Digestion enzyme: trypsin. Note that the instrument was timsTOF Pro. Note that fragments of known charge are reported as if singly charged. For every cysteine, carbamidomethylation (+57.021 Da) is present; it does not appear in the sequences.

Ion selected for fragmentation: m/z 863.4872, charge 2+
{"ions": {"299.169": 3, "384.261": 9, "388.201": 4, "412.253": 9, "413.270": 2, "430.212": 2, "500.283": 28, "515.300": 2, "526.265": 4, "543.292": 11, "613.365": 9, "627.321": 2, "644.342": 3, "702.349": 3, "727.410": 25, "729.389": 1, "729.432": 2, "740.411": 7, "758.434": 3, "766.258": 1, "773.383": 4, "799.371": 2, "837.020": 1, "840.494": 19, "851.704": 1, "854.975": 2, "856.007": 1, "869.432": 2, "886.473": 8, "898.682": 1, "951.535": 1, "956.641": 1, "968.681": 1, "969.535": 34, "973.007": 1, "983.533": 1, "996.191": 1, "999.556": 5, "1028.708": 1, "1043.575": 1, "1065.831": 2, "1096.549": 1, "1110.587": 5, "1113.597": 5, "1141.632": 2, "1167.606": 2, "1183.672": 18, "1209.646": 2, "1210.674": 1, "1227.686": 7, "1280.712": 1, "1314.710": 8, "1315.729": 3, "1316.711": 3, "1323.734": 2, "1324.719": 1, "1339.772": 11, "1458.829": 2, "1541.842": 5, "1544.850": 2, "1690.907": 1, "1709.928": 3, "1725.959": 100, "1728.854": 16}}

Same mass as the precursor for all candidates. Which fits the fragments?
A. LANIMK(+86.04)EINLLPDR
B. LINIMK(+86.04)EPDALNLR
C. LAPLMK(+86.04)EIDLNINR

Answer: A

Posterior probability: 0.90
Ion assignments:
- 299.169: b3
- 384.261: a4
- 412.253: b4
- 430.212: int ANIM
- 500.283: y4
- 515.300: a5
- 526.265: b5-NH3
- 543.292: b5
- 613.365: y5
- 727.410: y6
- 740.411: b6-NH3
- 840.494: y7
- 854.975: parent-NH3(2+)
- 869.432: b7-NH3
- 886.473: b7
- 951.535: y8-H2O
- 969.535: y8
- 999.556: b8
- 1113.597: b9
- 1183.672: y9
- 1209.646: b10-NH3
- 1314.710: y10
- 1339.772: b11
- 1541.842: y12
- 1725.959: parent